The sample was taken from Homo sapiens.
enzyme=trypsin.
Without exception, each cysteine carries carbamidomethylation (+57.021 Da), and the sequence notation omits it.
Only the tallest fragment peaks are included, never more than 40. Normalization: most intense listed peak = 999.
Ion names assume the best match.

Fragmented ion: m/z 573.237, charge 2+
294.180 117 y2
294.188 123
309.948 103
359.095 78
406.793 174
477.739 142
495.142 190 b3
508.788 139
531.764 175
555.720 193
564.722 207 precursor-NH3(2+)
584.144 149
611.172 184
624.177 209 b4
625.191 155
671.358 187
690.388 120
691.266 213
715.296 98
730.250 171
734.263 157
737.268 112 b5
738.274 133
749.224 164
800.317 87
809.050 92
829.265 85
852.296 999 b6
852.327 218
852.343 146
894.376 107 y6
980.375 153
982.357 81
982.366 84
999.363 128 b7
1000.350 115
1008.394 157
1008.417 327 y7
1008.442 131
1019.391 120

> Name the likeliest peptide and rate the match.
HNY[Phospho]ELDFK (99%)

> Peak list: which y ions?
y2, y6 and y7.